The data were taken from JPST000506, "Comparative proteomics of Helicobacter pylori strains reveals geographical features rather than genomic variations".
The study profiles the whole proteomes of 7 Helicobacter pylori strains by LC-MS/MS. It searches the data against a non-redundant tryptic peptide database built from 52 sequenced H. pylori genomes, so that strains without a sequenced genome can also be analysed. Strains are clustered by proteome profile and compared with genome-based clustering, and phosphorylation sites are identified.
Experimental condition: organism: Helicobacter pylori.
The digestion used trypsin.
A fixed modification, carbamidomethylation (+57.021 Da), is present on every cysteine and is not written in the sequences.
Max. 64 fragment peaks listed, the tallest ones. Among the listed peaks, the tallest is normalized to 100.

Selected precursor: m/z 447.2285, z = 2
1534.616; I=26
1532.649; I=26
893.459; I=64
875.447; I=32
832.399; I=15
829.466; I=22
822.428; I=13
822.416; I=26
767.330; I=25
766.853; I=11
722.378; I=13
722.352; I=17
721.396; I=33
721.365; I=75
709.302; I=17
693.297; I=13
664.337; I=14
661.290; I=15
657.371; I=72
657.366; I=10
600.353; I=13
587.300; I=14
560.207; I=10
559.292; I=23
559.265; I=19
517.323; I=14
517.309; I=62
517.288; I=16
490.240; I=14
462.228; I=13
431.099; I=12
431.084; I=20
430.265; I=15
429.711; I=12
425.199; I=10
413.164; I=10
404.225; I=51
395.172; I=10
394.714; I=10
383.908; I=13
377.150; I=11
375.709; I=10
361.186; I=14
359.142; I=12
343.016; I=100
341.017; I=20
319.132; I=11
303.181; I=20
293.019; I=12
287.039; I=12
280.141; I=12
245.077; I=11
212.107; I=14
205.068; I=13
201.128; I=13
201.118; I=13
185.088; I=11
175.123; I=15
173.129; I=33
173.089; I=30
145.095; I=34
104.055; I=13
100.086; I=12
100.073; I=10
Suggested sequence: ATGM[Oxidation]LTQR [confident]
Mods: oxidation on M4 | Chemical formula: C35H64N12O13S | Calculated mass: 892.4437 Da | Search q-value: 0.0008 | Order taken from the database: Q7-R8
Interpreted peaks: imm. M (104.055); a2 (145.095); b2 (173.089); b3-H2O (212.107); y2 (303.181); b4-H2O (359.142); y6++ (361.186); b4 (377.150); y3 (404.225); b5 (490.240); y4 (517.309); y6-CH4SO (657.366); y5 (664.337); y6 (721.365); y7 (822.416)